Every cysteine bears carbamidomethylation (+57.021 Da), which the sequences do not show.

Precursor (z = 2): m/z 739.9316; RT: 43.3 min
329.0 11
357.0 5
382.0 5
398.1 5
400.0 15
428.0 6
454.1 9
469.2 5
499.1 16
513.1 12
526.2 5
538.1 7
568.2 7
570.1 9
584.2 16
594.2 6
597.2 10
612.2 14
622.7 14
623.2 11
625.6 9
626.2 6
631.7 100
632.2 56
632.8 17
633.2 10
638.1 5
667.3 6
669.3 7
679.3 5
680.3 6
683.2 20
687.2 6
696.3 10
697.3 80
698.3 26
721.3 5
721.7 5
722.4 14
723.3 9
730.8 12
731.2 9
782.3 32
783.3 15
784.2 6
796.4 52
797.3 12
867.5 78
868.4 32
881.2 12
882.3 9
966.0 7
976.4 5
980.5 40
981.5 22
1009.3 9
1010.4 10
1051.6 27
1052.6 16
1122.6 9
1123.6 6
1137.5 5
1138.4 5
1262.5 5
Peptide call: VDAAAAIAVPVEKPK
Probability correct: 99%
Runners-up: none found
Precursor error: -1.2 ppm
Matched intensity: 58%
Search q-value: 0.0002
Measured neutral mass: 1477.849 Da
Residues whose order the peaks leave open: V1-A3, P10-K15
Peak labels: 329.0 -> a4 | 357.0 -> b4 | 400.0 -> a5 | 428.0 -> b5 | 499.1 -> b6 | 526.2 -> y10^2 | 584.2 -> a7 | 594.2 -> b7-H2O | 597.2 -> y12^2 | 612.2 -> b7 | 679.3 -> y6-H2O | 680.3 -> y6-NH3 | 683.2 -> b8 | 697.3 -> y6 | 698.3 -> y6+i | 730.8 -> precursor-H2O^2 | 782.3 -> b9 | 783.3 -> b9+i | 796.4 -> y7 | 797.3 -> y7+i | 867.5 -> y8 | 868.4 -> y8+i | 980.5 -> y9 | 981.5 -> y9+i | 1051.6 -> y10 | 1052.6 -> y10+i | 1122.6 -> y11 | 1123.6 -> y11+i

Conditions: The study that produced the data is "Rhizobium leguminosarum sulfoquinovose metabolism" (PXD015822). The sample was taken from Rhizobium cf. leguminosarum. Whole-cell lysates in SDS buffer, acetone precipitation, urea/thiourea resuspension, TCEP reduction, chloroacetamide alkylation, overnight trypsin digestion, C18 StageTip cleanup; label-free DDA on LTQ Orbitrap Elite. The sample: material: whole cell lysate; treatment: sulfoquinovose. The sample was digested using trypsin. The measurements used LTQ Orbitrap Elite as the mass spectrometer and CID for fragmentation. Fragment tolerance: 0.5 m/z.